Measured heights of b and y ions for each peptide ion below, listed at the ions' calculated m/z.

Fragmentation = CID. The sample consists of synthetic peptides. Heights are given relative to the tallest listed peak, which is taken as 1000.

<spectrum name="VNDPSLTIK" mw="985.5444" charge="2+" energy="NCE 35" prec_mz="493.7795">
<mass>887.483 840.446 773.440 727.362 658.413 626.314 561.361 513.230 474.329 444.245 426.198 387.224 361.245 329.710 329.146 281.184 260.197 214.119 147.113</mass>
<rel>153 118 1000 59 882 35 94 35 82 71 24 59 82 94 553 35 82 341 59</rel>
<ann>"y8" "b8" "y7" "b7" "y6" "b6" "y5" "b5" "y4" "y8^2" "b4" "y7^2" "y3" "y6^2" "b3" "y5^2" "y2" "b2" "y1"</ann>
</spectrum>

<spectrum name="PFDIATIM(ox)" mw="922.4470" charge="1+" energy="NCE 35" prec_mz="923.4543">
<mass>758.408 679.333 645.324 564.306 544.277 473.239 451.222 380.185 360.155</mass>
<rel>1000 38 769 154 885 346 192 77 731</rel>
<ann>"b7" "y6" "b6" "y5" "b5" "b4" "y4" "y3" "b3"</ann>
</spectrum>

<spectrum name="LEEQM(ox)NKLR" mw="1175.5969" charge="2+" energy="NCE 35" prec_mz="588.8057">
<mass>1002.492 934.477 889.408 805.435 677.376 532.264 530.341 500.235 467.742 416.298 403.221 372.177 288.203 243.134 175.119</mass>
<rel>167 722 111 278 167 333 278 167 1000 111 167 111 278 389 56</rel>
<ann>"b8" "y7" "b7" "y6" "y5" "y8^2" "y4" "b4" "y7^2" "y3" "y6^2" "b3" "y2" "b2" "y1"</ann>
</spectrum>

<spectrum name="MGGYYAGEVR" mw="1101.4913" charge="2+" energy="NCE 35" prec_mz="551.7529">
<mass>971.458 928.387 914.437 857.415 829.319 700.276 694.352 643.254 572.217 531.289 486.233 460.251 457.722 429.211 409.154 403.230 347.680 274.187 246.091 189.069 175.119</mass>
<rel>290 70 260 100 80 20 1000 310 180 690 30 520 20 20 270 40 10 140 100 80 30</rel>
<ann>"y9" "b9" "y8" "y7" "b8" "b7" "y6" "b6" "b5" "y5" "y9^2" "y4" "y8^2" "y7^2" "b4" "y3" "y6^2" "y2" "b3" "b2" "y1"</ann>
</spectrum>